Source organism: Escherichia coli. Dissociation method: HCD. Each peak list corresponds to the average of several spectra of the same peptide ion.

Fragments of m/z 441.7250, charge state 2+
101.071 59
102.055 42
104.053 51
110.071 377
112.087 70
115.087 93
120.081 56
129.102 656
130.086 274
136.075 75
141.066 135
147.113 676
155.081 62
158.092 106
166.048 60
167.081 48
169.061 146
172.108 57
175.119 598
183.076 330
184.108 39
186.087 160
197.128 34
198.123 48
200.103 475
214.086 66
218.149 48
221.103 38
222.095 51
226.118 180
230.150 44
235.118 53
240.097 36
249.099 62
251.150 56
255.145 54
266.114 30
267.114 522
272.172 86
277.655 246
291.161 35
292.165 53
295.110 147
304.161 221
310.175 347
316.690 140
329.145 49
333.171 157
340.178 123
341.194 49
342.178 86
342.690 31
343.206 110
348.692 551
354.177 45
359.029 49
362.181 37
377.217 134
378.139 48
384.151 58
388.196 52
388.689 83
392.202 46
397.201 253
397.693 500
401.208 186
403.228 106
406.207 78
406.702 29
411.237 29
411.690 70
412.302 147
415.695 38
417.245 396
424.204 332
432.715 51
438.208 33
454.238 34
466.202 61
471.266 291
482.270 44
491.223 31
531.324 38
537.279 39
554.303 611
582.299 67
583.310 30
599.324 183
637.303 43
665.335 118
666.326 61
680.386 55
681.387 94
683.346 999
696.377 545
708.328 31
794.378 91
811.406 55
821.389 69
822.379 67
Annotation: y1 +R 175.119 | y2 +E 304.161 | y3 +L 417.245 | y4 +H 554.303 | y4++ 277.655 | y5 +E 683.346 | y5++ 342.178 | y6 +Q 811.406 | y6++ 406.207 | b2 +AQ 200.103 | b3 +E 329.145 | b4 +H 466.202 | b6 +LE 708.328 | y1-NH3 158.092 | y4-NH3 537.279 | y5-H2O 665.335 | y5-NH3 666.326 | y5-H2O++ 333.171 | y6-NH3 794.378 | y6-H2O++ 397.201 | y6-NH3++ 397.693 | b2-NH3 183.076 | a2 172.108 | a4 438.208 | p-H2O++ 432.715 | HL internal 251.150 | Q immonium 101.071 | E immonium 102.055 | H immonium 110.071 | R-NH3 immonium 112.087 | y6++ 13C 406.702
Hits:
1. AQEHLER (99%)
Modified residues: none
Elemental formula: C36H59N13O13
Monoisotopic mass: 881.4355 Da
Bond coverage: 6 of 6
Protein match: Transcription antitermination protein RfaH (rfaH, P0AFW0)
Species: Escherichia coli